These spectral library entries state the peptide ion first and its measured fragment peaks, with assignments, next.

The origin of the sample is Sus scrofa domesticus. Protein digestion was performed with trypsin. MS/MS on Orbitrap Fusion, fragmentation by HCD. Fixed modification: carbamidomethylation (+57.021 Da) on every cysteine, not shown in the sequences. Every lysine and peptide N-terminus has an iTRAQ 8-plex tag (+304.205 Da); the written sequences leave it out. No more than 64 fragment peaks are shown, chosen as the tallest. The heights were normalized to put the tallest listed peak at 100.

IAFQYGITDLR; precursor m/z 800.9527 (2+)
136.076 4 immonium Y
139.087 4
141.093 9
143.102 9
145.099 4
145.110 3
147.110 8
149.117 4
156.113 3
157.097 2
158.093 4 y1-17
159.104 4
163.111 2
173.462 3
175.119 23 y1
201.180 8
203.184 10
205.190 5
219.191 4
221.195 5
223.201 2
253.079 5
255.087 2
271.177 7 y2-17
276.135 4 FQ internal
288.203 100 y2
304.224 6
305.207 14
347.171 3 AFQ internal
386.202 2 y3-17
390.297 8 a1
403.230 3 y3
417.213 2
417.295 3
418.292 37 b1
433.264 2
451.315 3
487.252 2 y4-17
489.329 15 b2
504.279 2 y4
608.398 3
636.399 7 b3
674.383 7 y6
764.457 9 b4
837.447 9 y7
948.474 3 y8-17
965.503 6 y8
984.542 5 b6
1112.573 11 y9
1165.602 2 y10-18
1166.601 2 y10-18 M+1
1167.613 2 y10-18 M+2
1183.611 28 y10
1193.588 3
1279.663 2
1295.704 2 b9-18
1296.692 28 b9-17
1313.697 3 b9
1380.698 3
1382.716 3
1453.790 2
1454.781 4
1456.814 3
1458.795 3
Conf.: confident

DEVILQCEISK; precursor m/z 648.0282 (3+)
110.071 14
129.066 5
131.118 4
133.043 12 immonium C(cam)
136.076 4
141.094 10
143.102 8
145.099 4
146.093 4
147.110 12
149.116 3
159.104 5
173.465 4
175.119 4
181.061 4
197.128 3
198.088 6
199.071 4
199.180 4
201.179 17
203.184 25
205.190 7
215.140 4
219.190 15
221.194 21
223.201 6
242.150 15 LQ internal
244.073 3
262.085 9 CE-28 internal
272.070 9 CE-18 internal
289.097 3 QC internal
290.080 17 CE internal
300.146 4
303.192 4
305.207 11
311.172 7
318.157 4
381.218 6
400.128 3 QCE-18 internal
401.113 4
403.165 4 CEI internal
404.276 4
418.138 4 QCE internal
418.292 5
420.235 31 b1
449.311 4
451.313 38 y1
521.282 8 a2
537.347 4
538.345 75 y2
549.277 64 b2
581.806 3
598.260 8
620.351 19 a3
651.430 28 y3
733.435 7 a4
760.435 6
761.430 100 b4
780.472 11 y4
874.515 32 b5
891.545 4
940.506 11 y5
1002.573 13 b6
1291.656 4 b8
Conf.: confident

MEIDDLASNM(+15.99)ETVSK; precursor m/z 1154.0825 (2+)
139.087 14
141.094 22
143.102 21
145.099 11
145.109 11
147.110 20
149.117 15
157.096 8
159.104 11
161.110 5
163.110 7
173.470 16
201.180 26
203.184 31
205.191 17
219.192 17
221.194 17
223.201 13
231.128 6
234.133 6
303.191 10
304.221 7
305.208 27 intact tag
404.278 17
408.252 20 a1
436.248 92 b1
451.313 27 y1
467.311 16
537.294 21 a2
538.352 21 y2
554.342 21
565.291 96 b2
567.289 5
637.413 7 y3
650.382 15 a3
653.409 9
678.376 31 b3
738.463 10 y4
754.459 20
793.403 48 b4
883.500 8
908.429 100 b5
993.520 6 a6
1014.534 8 y6
1021.512 32 b6
1064.571 6
1092.554 26 b7
1122.084 8 precursor-64^2
1128.582 7 y7
1145.569 8 precursor-17^2
1151.600 8
1161.564 6 b8-18
1179.559 8 b8
1215.620 13 y8
1216.594 9
1286.643 13 y9
1293.632 13 b9
1399.741 12 y10
1400.722 10
1514.746 11 y11
1515.783 9
1553.706 5
1629.778 6 y12
1871.885 5 y14
Conf.: confident